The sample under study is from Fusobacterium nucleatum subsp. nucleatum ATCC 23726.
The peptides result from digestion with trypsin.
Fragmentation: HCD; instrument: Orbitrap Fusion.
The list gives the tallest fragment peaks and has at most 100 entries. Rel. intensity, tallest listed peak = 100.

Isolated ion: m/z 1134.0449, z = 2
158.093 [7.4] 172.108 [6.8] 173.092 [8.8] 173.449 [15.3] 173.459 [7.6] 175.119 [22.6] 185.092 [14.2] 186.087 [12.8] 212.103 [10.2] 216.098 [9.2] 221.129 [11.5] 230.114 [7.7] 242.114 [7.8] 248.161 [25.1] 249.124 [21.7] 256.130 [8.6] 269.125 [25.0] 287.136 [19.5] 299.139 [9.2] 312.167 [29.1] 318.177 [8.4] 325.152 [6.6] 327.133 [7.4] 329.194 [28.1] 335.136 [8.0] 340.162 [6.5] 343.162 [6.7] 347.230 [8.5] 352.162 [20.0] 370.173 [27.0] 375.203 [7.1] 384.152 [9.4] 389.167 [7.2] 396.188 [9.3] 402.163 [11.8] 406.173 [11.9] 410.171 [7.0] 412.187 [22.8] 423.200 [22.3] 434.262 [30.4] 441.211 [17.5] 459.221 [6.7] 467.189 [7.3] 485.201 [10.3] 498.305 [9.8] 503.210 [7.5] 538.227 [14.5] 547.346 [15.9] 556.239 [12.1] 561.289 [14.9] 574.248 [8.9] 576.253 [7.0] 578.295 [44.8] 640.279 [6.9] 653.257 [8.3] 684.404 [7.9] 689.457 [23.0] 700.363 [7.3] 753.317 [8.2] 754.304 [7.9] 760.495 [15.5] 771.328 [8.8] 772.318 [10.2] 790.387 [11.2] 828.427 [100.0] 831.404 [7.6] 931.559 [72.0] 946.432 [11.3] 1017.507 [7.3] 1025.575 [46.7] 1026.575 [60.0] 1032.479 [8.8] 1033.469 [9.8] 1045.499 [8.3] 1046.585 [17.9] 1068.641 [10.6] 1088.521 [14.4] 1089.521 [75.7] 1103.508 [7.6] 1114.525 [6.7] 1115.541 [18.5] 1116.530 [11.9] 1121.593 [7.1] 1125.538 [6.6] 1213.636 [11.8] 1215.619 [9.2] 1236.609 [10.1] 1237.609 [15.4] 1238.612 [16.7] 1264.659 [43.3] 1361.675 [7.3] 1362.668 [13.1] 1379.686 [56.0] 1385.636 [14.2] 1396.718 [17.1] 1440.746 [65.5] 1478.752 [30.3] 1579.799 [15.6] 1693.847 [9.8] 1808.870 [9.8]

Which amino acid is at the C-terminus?
Lysine (K)

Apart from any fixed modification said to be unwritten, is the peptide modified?
Yes, this peptide carries methylation on K18.

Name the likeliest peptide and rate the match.
1. GGATTADNTVDMSDGNAK(+14.02)ISVTK: probable, 90%

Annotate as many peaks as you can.
931.559 → y9
1379.686 → y13
1264.659 → y12
434.262 → y4
1478.752 → y14
370.173 → b5-H2O
248.161 → y2
269.125 → b4-H2O
689.457 → y6
287.136 → b4
1046.585 → y10
441.211 → b6-H2O
547.346 → y5
1579.799 → y15
760.495 → y7
1362.668 → y13-NH3
186.087 → b3
556.239 → b7-H2O
402.163 → internal TADN
772.318 → b9-NH3
212.103 → internal GAT-H2O
1693.847 → y16
1808.870 → y17
574.248 → b7
771.328 → b9-H2O
347.230 → y3
230.114 → internal GAT
158.093 → a3
1361.675 → y13-H2O
389.167 → internal TTAD
459.221 → b6
1125.538 → precursor-NH3^2

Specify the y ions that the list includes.
y2, y3, y4, y5, y6, y7, y9, y10, y12, y13, y14, y15, y16 and y17.

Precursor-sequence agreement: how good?
Error +0.2 ppm vs. calculated m/z 1134.0446.

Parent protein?
Outer membrane autotransporter barrel domain protein (HMPREF0397_1639, D5REK4), residues 1478 to 1500.

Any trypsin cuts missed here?
No, none.